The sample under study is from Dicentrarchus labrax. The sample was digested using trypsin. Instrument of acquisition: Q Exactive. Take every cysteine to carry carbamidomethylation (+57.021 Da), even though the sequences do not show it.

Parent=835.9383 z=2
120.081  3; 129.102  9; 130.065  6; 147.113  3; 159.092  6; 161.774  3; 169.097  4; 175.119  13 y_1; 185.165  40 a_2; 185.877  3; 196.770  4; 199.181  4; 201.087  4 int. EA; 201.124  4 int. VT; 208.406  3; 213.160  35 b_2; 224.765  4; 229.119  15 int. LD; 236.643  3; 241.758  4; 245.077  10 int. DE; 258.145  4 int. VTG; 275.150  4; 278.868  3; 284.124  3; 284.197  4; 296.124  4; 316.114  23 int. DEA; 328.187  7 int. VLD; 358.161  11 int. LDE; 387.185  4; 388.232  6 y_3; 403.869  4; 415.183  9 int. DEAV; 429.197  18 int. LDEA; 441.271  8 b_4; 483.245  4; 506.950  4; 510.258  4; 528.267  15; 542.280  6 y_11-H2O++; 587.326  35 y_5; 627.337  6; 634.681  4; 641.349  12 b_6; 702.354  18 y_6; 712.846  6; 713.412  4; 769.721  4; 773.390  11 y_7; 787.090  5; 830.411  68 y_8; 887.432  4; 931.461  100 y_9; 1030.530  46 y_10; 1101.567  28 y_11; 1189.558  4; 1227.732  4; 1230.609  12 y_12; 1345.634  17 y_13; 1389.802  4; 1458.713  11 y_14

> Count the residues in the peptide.
It contains 16 residues.

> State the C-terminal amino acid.
Arginine, i.e. R.

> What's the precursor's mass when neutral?
Applying (m/z − 1.00728) × 2 yields 1669.862 Da.

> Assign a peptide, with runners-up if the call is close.
1) LVLDEAVTGADAQNVR (confidence 99%)